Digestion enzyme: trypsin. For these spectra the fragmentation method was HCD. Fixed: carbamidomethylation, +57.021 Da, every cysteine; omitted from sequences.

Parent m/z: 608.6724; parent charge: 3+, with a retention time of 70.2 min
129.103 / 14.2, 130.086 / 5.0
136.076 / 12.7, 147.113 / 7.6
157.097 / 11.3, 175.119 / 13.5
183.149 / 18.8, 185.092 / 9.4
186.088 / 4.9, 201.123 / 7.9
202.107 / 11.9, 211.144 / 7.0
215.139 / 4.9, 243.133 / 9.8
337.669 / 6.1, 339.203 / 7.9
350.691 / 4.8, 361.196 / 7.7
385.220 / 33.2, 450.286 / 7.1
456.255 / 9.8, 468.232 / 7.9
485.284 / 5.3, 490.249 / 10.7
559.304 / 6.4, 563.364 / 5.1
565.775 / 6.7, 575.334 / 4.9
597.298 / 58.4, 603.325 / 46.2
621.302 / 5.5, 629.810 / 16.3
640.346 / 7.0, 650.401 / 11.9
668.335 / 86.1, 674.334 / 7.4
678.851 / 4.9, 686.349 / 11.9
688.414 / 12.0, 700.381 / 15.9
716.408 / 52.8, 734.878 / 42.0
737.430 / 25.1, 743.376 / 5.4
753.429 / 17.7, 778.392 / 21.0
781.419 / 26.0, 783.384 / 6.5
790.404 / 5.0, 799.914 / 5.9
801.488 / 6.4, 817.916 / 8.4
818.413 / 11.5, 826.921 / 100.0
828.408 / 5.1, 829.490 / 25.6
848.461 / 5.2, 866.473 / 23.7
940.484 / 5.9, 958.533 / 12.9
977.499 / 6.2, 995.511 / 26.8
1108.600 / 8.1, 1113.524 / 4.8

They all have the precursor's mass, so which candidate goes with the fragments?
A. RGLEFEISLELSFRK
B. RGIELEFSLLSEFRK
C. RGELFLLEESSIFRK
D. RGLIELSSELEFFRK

C.

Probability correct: 99%
Peak assignments:
mz,ion
129.103,y1-H2O
130.086,y1-NH3
147.113,y1
450.286,y3
456.255,b4
563.364,y4
575.334,a5
603.325,b5
650.401,y5
678.851,b12-H2O++
688.414,a6
716.408,b6
737.430,y6
829.490,b7
848.461,y7-H2O
866.473,y7
958.533,b8
977.499,y8-H2O
995.511,y8
1108.600,y9
Further peaks fit a co-eluting peptide: RLDPDAIPSPIQVIEDDRNNR (4+), giving y1 175.119, b3 385.220, y4 559.304, b5 597.298, b6 668.335, y5 674.334, b7 781.419